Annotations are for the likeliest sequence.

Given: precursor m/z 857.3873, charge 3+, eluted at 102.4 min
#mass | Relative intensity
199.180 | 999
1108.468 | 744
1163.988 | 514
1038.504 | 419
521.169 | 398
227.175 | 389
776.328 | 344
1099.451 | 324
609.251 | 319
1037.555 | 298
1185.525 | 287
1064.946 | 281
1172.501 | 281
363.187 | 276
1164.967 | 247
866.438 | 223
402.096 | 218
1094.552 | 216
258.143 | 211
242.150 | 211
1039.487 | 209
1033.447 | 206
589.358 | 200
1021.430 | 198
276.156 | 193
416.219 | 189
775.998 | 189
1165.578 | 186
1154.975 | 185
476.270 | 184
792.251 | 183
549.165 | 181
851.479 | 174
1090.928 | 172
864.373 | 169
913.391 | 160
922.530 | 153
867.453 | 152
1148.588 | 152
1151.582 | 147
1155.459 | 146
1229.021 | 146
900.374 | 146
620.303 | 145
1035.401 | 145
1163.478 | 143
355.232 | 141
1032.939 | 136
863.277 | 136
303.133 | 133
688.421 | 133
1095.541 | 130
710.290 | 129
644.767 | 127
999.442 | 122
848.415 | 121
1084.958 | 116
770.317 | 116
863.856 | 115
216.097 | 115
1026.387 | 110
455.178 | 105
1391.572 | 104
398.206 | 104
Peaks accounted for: a2 199.180, int(QS) 216.097, b2 227.175, int(LQ) 242.150, y2-18 258.143, y2 276.156, b3 355.232, y5 620.303, y15^2 863.856, y7 866.438, y16^2 913.391, y18^2 1021.430, y9 1038.504, y19^2 1064.946, y20-18^2 1099.451, y20^2 1108.468, y10 1151.582, y21-18^2 1163.478, y21-17^2 1163.988, y21^2 1172.501, y22^2 1229.021
Peptide matches:
#1 ILQSSSEVGYDAMLGDFVNMVEK with a calcium ion in place of two protons (+37.947 Da) (unlocalised)	fairly confident, 90%
Organism: Mus musculus
Observed mass: 2569.140 Da

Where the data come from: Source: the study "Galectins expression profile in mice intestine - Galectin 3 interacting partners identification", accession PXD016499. The sample analysed here came from Mus musculus. The sample: strain: C57BL/6; material: jejunum enterocytes. The peptides come from proteins digested with trypsin. The peptide ions were fragmented by HCD.